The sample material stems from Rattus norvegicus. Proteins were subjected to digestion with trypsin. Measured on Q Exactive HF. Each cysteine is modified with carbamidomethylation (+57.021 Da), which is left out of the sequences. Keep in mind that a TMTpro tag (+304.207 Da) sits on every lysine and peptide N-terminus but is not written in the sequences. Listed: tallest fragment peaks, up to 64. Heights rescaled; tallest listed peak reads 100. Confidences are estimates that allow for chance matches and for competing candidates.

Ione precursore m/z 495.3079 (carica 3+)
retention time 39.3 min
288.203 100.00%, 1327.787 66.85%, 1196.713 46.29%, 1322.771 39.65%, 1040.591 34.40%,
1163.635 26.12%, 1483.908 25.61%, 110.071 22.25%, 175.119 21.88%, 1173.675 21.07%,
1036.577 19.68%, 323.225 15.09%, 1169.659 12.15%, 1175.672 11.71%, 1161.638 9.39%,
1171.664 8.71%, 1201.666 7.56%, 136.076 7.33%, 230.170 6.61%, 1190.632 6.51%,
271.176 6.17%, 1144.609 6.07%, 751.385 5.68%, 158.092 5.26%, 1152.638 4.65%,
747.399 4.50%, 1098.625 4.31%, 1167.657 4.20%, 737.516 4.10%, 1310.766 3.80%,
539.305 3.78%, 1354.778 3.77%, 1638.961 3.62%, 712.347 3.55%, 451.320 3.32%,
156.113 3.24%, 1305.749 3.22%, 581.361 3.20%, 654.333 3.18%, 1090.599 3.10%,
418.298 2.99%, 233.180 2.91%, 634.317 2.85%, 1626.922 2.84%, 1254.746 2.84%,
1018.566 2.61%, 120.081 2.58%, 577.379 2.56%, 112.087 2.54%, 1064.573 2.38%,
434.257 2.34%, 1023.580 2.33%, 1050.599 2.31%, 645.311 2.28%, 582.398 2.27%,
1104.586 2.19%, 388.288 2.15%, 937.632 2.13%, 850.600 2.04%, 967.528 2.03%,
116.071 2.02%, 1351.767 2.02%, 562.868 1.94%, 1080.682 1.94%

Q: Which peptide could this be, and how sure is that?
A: KLSSGDLR (98%)

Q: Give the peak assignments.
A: 112.09 = imm. R-NH3 | 158.09 = y1-NH3 | 175.12 = y1 | 271.18 = y2-NH3 | 288.20 = y2 | 634.32 = y6 | 737.52 = b1 | 747.40 = y7 | 850.60 = b2 | 937.63 = b3 | 1196.71 = b6 | 1483.91 = prec

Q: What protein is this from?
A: Pleckstrin homology-like domain family B member 1 (Phldb1, Q63312), residues 55 to 62.